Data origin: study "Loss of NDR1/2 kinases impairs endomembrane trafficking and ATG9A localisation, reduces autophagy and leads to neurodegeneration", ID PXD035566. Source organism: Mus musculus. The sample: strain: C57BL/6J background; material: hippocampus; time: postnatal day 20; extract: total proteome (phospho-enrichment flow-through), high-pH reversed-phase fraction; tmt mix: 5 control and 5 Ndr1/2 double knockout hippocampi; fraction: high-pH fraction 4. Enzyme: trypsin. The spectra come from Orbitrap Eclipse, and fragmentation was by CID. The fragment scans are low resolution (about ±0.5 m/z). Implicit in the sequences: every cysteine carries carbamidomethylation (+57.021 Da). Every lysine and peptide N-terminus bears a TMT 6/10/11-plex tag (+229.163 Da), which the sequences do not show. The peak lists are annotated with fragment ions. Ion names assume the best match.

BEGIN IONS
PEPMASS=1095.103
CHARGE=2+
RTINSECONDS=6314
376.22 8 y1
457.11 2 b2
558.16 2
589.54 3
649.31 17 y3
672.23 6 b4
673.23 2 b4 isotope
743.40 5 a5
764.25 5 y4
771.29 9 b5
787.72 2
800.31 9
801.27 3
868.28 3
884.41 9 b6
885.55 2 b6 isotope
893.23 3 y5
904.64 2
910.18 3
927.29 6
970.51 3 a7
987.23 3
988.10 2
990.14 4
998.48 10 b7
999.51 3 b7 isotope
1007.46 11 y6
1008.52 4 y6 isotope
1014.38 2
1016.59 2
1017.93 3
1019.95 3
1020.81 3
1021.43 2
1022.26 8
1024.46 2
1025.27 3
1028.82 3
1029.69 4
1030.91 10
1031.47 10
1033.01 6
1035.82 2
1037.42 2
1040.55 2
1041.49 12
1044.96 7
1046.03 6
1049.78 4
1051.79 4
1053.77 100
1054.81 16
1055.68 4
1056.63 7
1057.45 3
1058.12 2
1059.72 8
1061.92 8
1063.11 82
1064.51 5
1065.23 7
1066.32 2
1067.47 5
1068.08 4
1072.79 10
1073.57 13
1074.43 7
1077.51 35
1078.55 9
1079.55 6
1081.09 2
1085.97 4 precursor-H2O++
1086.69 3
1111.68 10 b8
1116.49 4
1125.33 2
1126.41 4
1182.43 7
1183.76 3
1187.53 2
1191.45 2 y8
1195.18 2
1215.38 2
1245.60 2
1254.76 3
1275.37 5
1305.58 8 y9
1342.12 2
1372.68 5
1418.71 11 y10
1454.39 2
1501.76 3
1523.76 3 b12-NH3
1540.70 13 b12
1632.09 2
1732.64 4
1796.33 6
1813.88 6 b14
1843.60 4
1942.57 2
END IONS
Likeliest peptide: VQTNVLNIANEDCIK
How sure: 0.99
Modifications: only the fixed ones
Elemental formula: C88[13C]8H163N23[15N]2O30S
Monoisotopic mass: 2188.1927 Da
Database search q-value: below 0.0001
Taxon: Mus musculus
Precursor neutral mass: 2188.191 Da
Stretches of unproven order: V1-Q2, T3-N4, C13-I14